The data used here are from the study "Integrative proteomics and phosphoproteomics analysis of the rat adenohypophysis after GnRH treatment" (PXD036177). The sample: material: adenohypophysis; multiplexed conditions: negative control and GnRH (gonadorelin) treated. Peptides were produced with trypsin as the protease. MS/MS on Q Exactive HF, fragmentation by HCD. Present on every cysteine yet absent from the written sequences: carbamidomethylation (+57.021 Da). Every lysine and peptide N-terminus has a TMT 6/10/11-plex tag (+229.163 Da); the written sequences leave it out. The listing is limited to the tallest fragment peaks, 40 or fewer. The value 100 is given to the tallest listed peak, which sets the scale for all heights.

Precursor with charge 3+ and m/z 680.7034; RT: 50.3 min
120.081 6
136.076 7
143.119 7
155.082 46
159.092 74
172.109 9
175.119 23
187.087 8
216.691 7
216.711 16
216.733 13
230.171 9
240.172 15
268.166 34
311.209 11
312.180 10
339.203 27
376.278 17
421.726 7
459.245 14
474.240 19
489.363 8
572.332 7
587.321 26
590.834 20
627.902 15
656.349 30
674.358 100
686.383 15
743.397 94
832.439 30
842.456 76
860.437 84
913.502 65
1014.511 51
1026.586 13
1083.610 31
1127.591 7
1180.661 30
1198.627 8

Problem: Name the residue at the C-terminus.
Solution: R = arginine.

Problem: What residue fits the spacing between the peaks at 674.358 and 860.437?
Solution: Difference 186.079, in line with tryptophan (W) (residue mass 186.079).

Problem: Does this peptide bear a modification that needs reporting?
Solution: No, none.

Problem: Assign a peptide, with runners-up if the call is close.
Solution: EDLSWPGLAVGNLFHR
Conf.: 99%

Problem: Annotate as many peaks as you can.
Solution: 120.081 (imm(F)), 155.082 (internal PG), 159.092 (imm(W)), 175.119 (y1), 230.171 (intact tag), 268.166 (internal PGL), 312.180 (y2), 339.203 (internal PGLA), 459.245 (y3), 474.240 (b2), 572.332 (y4), 587.321 (b3), 590.834 (y11(2+)), 656.349 (b4-H2O), 674.358 (b4), 743.397 (y6), 832.439 (y15-H2O(2+)), 860.437 (b5), 913.502 (y8), 1014.511 (b7), 1026.586 (y9), 1083.610 (y10), 1127.591 (b8), 1180.661 (y11), 1198.627 (b9)

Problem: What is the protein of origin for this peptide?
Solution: Renin receptor (Atp6ap2, Q6AXS4), residues 57 to 72.

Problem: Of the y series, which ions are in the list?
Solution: y1, y2, y3, y4, y6, y8, y9, y10 and y11.

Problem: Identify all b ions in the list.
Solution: b2, b3, b4, b5, b7, b8 and b9.